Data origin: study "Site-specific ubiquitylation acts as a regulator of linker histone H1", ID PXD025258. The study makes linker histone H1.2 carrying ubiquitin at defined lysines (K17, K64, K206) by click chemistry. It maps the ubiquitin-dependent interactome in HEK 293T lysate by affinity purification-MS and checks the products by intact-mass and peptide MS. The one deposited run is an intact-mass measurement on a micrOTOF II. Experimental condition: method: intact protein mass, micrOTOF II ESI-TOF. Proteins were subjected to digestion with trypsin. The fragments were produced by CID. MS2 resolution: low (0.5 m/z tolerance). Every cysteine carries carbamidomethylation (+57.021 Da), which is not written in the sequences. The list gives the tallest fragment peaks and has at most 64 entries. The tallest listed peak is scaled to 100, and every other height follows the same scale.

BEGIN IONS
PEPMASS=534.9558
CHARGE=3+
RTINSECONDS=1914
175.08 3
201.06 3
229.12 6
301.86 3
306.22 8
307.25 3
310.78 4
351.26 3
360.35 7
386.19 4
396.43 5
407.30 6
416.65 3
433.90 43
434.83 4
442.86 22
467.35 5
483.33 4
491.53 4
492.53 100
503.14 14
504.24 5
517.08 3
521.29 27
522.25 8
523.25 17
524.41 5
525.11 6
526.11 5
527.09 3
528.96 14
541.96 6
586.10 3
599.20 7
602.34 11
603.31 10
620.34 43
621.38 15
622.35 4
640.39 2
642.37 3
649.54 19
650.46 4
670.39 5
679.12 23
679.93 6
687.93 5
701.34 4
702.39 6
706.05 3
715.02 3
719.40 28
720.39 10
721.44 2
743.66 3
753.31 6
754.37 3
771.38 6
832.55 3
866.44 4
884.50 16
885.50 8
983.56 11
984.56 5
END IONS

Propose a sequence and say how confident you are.
1) VEGEALATLVVNTMR, probability 99%

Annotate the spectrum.
175.08: y_1+ | 229.12: b_2+ | 306.22: y_2+ | 386.19: b_8++ | 407.30: y_3+ | 433.90: b_9-H2O++ | 442.86: b_9++ | 467.35: y_8++ | 492.53: b_10++ | 503.14: y_9++ | 521.29: y_4+ | 522.25: y_4+ M+1 | 528.96: p-H2O+++ | 541.96: b_11++ | 602.34: y_5-H2O+ | 620.34: y_5+ | 621.38: y_5+ M+1 | 649.54: b_13++ | 670.39: b_7+ | 679.12: y_13-H2O++ | 687.93: y_13++ | 702.39: y_6-NH3+ | 715.02: b_14++ | 719.40: y_6+ | 720.39: y_6+ M+1 | 771.38: b_8+ | 832.55: y_7+ | 866.44: b_9-H2O+ | 884.50: b_9+ | 885.50: b_9+ M+1 | 983.56: b_10+ | 984.56: b_10+ M+1

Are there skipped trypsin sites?
No missed sites.